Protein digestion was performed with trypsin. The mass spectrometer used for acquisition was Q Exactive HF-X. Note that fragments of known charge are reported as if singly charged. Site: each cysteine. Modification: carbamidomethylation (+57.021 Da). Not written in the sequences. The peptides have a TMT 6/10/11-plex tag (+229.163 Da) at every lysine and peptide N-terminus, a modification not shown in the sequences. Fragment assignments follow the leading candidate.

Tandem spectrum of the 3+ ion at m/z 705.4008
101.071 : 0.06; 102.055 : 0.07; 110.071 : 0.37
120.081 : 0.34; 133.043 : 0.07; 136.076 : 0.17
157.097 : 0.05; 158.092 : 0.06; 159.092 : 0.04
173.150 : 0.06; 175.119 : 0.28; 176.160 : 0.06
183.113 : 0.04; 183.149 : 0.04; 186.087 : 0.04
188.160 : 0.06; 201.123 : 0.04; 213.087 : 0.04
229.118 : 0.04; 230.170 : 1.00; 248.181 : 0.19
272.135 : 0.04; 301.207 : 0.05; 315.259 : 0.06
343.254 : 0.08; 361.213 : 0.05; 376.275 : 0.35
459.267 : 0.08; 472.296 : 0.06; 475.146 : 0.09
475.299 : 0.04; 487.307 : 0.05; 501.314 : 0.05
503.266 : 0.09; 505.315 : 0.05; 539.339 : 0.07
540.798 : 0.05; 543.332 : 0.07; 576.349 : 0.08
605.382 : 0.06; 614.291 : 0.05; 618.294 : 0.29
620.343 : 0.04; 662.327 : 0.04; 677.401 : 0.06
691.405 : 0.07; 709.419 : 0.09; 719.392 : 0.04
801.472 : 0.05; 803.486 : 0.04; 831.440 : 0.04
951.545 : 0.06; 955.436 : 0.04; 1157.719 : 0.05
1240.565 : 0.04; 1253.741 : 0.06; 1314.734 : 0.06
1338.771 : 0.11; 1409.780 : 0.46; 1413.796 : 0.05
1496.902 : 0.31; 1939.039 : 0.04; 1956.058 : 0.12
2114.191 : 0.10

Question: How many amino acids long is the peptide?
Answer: Length: 15 residues.

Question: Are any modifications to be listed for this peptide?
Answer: No modification to report.

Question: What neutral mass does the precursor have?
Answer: 2113.181 Da, from (m/z − 1.00728) × 3.

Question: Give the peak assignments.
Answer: 175.119 -> y1 +R | 459.267 -> y4 +GIN | 1157.719 -> y8 | 1496.902 -> y11 +PIE | 301.207 -> b1 +A | 503.266 -> b3 +SD | 618.294 -> b4 +D | 1314.734 -> b8 | 1413.796 -> b9 +V | 158.092 -> y1-NH3 | 272.135 -> y2-NH3 | 2114.191 -> precursor | 102.055 -> imm(E) | 230.170 -> cleaved tag

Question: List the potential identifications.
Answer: {"ASDDPIEKVIEGINR": "confident"}

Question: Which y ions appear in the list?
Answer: y1, y4, y8 and y11.

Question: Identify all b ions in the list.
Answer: b1, b3, b4, b8 and b9.

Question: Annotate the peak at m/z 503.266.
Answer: Peak m/z 503.266 -> b3: the first 3 residues (ASD), charge 1+.

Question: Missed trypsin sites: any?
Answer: 1, on the C-terminal side of K8.